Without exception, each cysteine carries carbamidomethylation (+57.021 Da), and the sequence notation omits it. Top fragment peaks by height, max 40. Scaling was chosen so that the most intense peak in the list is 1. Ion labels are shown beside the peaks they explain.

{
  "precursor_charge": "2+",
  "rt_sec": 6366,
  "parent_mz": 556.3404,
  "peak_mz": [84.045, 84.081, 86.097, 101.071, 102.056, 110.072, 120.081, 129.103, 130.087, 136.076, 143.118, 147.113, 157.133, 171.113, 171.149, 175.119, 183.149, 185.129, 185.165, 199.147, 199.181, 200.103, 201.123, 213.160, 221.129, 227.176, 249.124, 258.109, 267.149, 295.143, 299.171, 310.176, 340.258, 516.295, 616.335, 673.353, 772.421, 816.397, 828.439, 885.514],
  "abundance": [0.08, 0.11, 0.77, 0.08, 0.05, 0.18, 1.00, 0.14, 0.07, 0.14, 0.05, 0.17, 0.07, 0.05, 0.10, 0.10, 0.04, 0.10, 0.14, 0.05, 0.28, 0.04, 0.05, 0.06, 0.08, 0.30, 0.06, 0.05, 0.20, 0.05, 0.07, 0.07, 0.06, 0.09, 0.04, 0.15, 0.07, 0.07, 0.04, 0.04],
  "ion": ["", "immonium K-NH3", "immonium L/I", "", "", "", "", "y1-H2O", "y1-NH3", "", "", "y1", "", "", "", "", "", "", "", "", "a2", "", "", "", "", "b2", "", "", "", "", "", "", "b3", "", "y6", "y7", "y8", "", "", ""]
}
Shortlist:
#1 LLLVGPTDVGK (0.99)
Mods: none; Calculated mass: 1110.6649 Da; Mass error: +1.2 ppm; Share of listed intensity explained: 40%; Cleavages seen: 5 of 10; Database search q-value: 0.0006; Protein's organism: Caenorhabditis elegans; Measured neutral mass: 1110.666 Da

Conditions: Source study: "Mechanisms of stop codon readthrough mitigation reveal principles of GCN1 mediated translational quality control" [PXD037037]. The study covers Caenorhabditis elegans and Homo sapiens. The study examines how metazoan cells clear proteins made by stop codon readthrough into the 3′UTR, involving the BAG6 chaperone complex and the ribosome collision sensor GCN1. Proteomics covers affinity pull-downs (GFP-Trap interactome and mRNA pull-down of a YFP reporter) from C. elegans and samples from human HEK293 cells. The peptides result from digestion with trypsin. Run on Q Exactive HF, fragmented with HCD.